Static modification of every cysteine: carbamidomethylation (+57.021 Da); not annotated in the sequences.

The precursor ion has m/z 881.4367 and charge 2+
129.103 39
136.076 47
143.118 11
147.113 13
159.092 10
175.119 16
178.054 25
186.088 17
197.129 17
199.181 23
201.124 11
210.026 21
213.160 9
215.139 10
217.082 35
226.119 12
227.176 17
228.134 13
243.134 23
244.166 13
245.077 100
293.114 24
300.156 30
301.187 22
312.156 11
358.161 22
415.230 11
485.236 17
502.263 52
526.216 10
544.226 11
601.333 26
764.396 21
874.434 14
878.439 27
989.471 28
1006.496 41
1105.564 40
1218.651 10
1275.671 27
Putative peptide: DELEGLVQNYVSNGPK
Est. probability: 0.99
Close rivals: none close
Monoisotopic mass: 1760.8581 Da
Cleavages seen: 14 of 15
Neutral mass: 1760.859 Da
Order not shown by the fragments: D1-E2
Ions assigned:
129.103 39 y1-H2O
136.076 47 Imm-Y
143.118 11 ?
147.113 13 y1
159.092 10 ?
175.119 16 ?
178.054 25 ?
186.088 17 ?
197.129 17 ?
199.181 23 ?
201.124 11 ?
210.026 21 ?
213.160 9 internal LV
215.139 10 internal EL-CO
217.082 35 a2
226.119 12 ?
227.176 17 ?
228.134 13 internal VQ
243.134 23 internal EL
244.166 13 y2
245.077 100 b2
293.114 24 ?
300.156 30 internal LEG
301.187 22 y3
312.156 11 ?
358.161 22 b3
415.230 11 y4
485.236 17 y5-NH3
502.263 52 y5
526.216 10 b5-H2O
544.226 11 b5
601.333 26 y6
764.396 21 y7
874.434 14 ?
878.439 27 y8
989.471 28 y9-NH3
1006.496 41 y9
1105.564 40 y10
1218.651 10 y11
1275.671 27 y12

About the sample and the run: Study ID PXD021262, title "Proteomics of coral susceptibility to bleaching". Sample conditions: organism: Montipora capitata; material: coral tissue and skeletal matrix. Enzyme: trypsin. Recorded with HCD fragmentation (instrument: Q Exactive).